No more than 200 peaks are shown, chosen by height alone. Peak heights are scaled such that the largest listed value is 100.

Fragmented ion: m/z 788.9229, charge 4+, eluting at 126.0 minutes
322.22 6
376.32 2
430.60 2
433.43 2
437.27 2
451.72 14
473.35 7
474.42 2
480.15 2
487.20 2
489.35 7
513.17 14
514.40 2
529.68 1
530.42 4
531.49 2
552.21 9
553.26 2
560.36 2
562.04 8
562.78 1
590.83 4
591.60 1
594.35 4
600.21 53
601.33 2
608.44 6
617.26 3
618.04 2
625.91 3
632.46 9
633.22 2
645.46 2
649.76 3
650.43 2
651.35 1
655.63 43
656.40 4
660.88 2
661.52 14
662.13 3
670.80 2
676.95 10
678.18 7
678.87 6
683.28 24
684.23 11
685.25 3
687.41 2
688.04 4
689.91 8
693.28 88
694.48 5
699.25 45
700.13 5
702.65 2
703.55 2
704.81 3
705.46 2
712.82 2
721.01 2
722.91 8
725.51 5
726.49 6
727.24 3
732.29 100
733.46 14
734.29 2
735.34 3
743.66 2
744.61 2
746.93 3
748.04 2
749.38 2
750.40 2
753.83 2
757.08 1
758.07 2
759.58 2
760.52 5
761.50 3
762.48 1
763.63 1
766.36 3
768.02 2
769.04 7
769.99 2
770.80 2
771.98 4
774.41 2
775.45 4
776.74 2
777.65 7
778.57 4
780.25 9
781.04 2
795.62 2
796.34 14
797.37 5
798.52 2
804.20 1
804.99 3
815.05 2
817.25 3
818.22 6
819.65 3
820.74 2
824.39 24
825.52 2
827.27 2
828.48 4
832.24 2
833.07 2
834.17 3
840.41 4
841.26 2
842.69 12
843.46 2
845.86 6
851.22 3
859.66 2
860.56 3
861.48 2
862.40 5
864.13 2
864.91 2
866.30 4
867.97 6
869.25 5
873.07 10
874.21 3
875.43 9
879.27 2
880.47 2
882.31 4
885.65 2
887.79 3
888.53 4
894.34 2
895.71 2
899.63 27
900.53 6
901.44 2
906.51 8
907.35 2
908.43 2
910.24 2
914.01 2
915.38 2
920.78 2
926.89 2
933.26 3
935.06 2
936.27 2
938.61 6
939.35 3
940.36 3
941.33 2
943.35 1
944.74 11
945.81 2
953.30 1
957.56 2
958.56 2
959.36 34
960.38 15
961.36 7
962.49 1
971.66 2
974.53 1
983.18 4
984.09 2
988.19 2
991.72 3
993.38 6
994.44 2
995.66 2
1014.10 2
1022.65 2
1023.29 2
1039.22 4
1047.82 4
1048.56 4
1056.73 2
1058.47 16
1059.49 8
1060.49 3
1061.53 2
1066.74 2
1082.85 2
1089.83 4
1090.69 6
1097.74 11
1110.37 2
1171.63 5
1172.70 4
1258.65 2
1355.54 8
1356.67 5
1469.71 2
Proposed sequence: [TMT6plex]-ADK[TMT6plex]AELEHIAFNPSLVYLMDDFR - 0.99
Elemental formula: C138[13C]8H224N32[15N]2O41S; Error: +6.6 ppm; Cleavages seen: 12 of 22; Source protein: Collagen alpha-3(VI) chain (Col6a3, E9PWQ3); Location: 780-802
Fragment annotation: y2 322.22, y3 437.27, y4 552.21, y5 683.28, y6 796.34, y7 959.36, y8 1058.47, y9 1171.63, y11 1355.54, y12^2 735.34, b8^2 676.95, b11^2 842.69, b12^2 899.63, b12^3 600.21, b13^3 632.46, b14^3 661.52, b15^3 699.25, b16^2 1097.74, b16^3 732.29, b18^3 824.39, b21^3 944.74, y4 isotope 553.26, y5 isotope 684.23, y6 isotope 797.37, y7 isotope 960.38, y8 isotope 1059.49, y9 isotope 1172.70, y11 isotope 1356.67

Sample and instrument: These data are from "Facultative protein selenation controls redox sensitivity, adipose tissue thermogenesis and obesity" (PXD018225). The sample material stems from Mus musculus. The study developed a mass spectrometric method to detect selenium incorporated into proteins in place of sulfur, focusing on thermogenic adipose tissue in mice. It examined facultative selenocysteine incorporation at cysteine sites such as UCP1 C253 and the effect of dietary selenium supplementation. The digest was prepared with trypsin. These are CID spectra acquired on LTQ Orbitrap Velos. Fragments were measured at unit resolution, so match them within 0.5 m/z.